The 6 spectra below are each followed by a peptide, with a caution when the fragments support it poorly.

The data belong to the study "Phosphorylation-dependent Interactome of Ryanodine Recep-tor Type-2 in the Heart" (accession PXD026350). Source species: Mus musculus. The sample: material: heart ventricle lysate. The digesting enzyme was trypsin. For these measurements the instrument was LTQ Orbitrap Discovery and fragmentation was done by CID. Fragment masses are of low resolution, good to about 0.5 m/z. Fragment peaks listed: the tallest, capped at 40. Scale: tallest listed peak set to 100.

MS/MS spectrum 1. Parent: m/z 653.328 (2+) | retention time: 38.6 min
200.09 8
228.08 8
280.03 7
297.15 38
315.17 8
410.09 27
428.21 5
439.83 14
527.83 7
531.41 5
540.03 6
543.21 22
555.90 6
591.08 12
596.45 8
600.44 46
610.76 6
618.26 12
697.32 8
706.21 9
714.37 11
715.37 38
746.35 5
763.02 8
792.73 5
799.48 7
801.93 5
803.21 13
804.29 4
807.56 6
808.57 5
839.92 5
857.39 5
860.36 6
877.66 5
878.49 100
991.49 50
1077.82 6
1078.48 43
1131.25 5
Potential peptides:
1) NLSIYDGPE(me)QR 80%
Peak assignments:
a2 200.09
b2 228.08
b3-H2O 297.15
b3 315.17
b4-H2O 410.09
y7²⁺ 439.83
y9²⁺ 540.03
y4 543.21
b5 591.08
y10²⁺ 596.45
y5 600.44
y6-H2O 697.32
b6 706.21
y6 715.37
b7-NH3 746.35
y7 878.49
y8 991.49
y9 1078.48

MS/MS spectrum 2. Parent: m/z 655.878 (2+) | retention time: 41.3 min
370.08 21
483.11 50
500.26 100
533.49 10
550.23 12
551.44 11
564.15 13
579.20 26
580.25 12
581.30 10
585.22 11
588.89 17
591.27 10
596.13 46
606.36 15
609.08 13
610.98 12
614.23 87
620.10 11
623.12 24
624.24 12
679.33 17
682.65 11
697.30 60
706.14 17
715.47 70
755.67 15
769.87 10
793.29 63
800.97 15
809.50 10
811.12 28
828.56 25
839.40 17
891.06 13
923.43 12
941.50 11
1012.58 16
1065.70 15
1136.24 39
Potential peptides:
1) (cam)-AVAALLTNPEVR 75%
Peak assignments:
b4 370.08
b5 483.11
y4 500.26
b6 596.13
y5 614.23
b7-H2O 679.33
b7 697.30
y6 715.47
b8-H2O 793.29
y7 828.56
y8-H2O 923.43
y8 941.50
y9 1012.58

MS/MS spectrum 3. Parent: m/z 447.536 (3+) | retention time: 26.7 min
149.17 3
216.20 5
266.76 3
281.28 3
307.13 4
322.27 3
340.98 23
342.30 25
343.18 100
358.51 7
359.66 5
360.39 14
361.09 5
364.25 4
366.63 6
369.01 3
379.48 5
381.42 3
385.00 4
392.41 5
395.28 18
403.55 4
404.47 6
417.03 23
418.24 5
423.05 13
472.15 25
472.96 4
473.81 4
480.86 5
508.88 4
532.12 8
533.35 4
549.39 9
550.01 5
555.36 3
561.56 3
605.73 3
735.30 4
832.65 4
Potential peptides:
1) (cam)-WHQGNEHYGR 60%
2) WH(cam)QGNEHYGR 10%
Peak assignments (top candidate):
a1 216.20
b5²⁺ 340.98
b2 381.42
y3 395.28
y7²⁺ 417.03
y8-H2O²⁺ or y8-NH3²⁺ 472.15
b7²⁺ 473.81
y8²⁺ 480.86
y4 532.12
y9²⁺ 549.39
b8²⁺ 555.36

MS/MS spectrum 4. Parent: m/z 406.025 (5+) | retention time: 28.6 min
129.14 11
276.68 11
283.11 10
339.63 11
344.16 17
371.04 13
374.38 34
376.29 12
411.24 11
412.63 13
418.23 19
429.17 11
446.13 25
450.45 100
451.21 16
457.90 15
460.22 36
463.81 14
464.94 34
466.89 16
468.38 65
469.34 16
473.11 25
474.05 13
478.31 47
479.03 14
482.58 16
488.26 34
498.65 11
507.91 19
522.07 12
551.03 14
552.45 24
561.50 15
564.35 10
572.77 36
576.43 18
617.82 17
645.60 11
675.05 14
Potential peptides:
1) (cam)-VALKGNIETNHNLPPSHK 65%
Peak assignments:
a1 or y1-H2O 129.14
y3 371.04
b12³⁺ 450.45
y4 468.38
b13³⁺ 488.26
y10²⁺ 572.77
b11²⁺ 617.82
b12²⁺ 675.05

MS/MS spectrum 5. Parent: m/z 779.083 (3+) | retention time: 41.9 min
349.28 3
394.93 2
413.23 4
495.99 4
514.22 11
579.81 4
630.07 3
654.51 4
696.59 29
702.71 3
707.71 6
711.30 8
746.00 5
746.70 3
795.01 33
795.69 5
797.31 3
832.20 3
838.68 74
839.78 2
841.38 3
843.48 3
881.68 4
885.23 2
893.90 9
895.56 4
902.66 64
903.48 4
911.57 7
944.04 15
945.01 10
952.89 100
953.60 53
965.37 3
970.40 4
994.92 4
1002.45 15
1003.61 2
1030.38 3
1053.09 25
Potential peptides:
1) ETTVTQSPASLSM(ox)AIGEKVTIR 75%
2) ETTVTQSP(ox)ASLSMAIGEKVTIR 15%
Peak assignments (top candidate):
b4-H2O 413.23
b5-H2O 514.22
y20-H2O³⁺ 696.59
y13²⁺ or b14²⁺ 711.30
y14²⁺ 746.70
y15²⁺ 795.01
y16²⁺ 838.68
y17-H2O²⁺ or y17-NH3²⁺ 893.90
y17²⁺ 902.66
y18-H2O²⁺ 944.04
y18²⁺ 952.89
b10 or y19²⁺ 1002.45
y20²⁺ 1053.09

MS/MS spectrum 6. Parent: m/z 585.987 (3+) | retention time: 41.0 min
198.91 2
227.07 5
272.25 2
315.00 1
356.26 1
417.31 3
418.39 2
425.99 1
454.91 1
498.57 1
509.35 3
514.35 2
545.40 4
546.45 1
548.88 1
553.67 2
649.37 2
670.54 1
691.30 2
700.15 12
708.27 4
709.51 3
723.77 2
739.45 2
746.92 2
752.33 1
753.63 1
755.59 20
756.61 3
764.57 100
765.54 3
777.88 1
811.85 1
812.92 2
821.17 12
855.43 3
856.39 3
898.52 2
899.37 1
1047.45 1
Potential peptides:
1) LLETKWQFYQNRK isolated at M+2 99%
Peak assignments:
b2 227.07
y3 417.31
y4 545.40
y4 iso1 546.45
y9²⁺ 649.37
y10²⁺ 700.15
y5 708.27
y11-H2O²⁺ 755.59
y11²⁺ 764.57
y12²⁺ 821.17
y6 855.43